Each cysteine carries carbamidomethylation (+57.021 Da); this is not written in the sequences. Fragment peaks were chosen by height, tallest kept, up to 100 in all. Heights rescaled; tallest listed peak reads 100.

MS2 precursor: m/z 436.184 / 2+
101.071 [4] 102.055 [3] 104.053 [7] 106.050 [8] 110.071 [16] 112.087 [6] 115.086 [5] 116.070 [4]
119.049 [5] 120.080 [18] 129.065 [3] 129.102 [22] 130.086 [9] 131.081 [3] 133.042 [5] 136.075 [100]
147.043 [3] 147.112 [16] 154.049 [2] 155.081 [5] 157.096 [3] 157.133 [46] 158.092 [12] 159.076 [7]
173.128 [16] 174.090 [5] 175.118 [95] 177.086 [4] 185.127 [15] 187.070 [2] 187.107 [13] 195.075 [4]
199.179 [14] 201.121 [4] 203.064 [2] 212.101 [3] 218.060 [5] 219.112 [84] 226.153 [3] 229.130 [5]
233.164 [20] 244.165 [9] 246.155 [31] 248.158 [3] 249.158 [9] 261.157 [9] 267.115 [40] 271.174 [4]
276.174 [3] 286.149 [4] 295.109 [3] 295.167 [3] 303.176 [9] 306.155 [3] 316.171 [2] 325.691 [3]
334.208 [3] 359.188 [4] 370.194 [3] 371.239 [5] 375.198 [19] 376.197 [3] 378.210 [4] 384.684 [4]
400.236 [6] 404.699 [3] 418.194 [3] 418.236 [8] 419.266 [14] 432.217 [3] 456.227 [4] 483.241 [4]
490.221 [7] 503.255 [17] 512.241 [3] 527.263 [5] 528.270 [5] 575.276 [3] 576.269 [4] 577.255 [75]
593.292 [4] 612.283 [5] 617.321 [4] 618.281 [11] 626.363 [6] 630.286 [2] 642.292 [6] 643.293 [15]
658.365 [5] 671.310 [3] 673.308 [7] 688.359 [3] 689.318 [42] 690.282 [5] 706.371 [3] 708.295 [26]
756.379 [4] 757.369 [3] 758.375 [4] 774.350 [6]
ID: YMSDEAR - 99%
Modified residues: none
Calculated monoisotopic mass: 870.3542 Da
Share of listed intensity explained: 39%
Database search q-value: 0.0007
Neutral mass: 870.353 Da
Stretches of unproven order: none
Peak assignments: {"136.08": "immonium Y", "175.12": "y1", "577.26": "y5", "267.12": "a2", "246.16": "y2", "708.30": "y6", "375.20": "y3", "158.09": "y1-NH3", "104.05": "immonium M", "490.22": "y4", "112.09": "immonium R-NH3", "690.28": "y6-H2O", "229.13": "y2-NH3", "295.11": "b2", "102.06": "immonium E"}

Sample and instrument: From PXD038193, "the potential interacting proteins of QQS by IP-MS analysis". Sample from Arabidopsis thaliana. Anthers at flower stages 12-15 were collected; proteins were immunoprecipitated via the FLAG or GFP tag and analysed by LC-MS/MS on an LTQ instrument. Sample details: material: anthers; time: flower stage 12-15; genotype: QQS overexpression (35S:QQS-GFP); extract: anti-GFP immunoprecipitation. Digest: trypsin. Data were collected with HCD fragmentation on LTQ.